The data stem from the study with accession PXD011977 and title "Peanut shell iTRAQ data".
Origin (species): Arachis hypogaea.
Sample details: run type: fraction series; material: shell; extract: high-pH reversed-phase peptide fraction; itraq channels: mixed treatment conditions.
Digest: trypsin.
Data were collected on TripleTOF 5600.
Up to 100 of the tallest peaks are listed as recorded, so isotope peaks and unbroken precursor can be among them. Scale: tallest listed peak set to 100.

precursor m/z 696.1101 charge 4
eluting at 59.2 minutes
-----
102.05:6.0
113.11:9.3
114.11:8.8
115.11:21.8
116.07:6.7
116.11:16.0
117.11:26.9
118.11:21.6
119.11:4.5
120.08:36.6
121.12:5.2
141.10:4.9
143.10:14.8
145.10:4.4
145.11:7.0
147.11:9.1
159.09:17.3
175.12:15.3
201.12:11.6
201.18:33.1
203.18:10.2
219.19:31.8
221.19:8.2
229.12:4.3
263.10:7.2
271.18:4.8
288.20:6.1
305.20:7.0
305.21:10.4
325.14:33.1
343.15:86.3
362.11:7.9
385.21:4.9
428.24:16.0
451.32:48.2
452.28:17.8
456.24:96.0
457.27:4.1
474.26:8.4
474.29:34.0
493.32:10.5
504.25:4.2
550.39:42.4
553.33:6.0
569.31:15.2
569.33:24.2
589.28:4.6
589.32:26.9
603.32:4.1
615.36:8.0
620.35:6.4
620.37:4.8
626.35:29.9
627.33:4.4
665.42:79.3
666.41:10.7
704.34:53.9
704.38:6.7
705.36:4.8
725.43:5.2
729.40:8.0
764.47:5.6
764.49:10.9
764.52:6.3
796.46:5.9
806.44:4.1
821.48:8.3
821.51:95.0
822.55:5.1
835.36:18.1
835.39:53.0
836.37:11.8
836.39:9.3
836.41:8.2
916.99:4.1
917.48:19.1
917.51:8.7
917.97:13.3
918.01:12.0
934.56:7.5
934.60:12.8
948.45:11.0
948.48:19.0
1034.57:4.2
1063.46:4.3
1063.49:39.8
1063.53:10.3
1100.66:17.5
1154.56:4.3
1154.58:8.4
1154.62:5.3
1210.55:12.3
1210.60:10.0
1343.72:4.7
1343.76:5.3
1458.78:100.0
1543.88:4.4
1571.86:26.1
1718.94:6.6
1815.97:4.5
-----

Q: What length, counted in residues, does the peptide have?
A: The peptide is 17 residues long.

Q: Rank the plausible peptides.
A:
  (itraq8)-FTK(itraq8)DENDLFDIMDDWLR (confidence 99%)

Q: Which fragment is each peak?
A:
102.05: E immonium
113.11: tag reporter
114.11: tag reporter
115.11: tag reporter
116.11: tag reporter
117.11: tag reporter
118.11: tag reporter
119.11: tag reporter
121.12: tag reporter
159.09: W immonium
175.12: y1
271.18: y2-NH3
288.20: y2
305.21: intact tag
362.11: internal MDD
452.28: b1
474.29: y3
493.32: b3 2+
553.33: b2
589.32: y4
615.36: b5 2+
704.34: y5
835.39: y6
836.39: y6 13C
917.48: b10 2+
948.45: y7
1063.49: y8
1100.66: b4
1154.56: b14 2+
1210.55: y9
1343.72: b6
1458.78: b7
1571.86: b8
1718.94: b9
1815.97: b10-H2O

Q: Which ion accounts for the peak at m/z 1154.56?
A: You are looking at b14 2+ at m/z 1154.56, which corresponds to the first 14 residues (FTKDENDLFDIMDD), charge 2+.

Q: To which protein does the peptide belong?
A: Photosystem II D2 protein (DS421_19g655850, A0A6B9V8M8), residues 8 to 24; the same sequence is also encoded elsewhere (other genes: 3).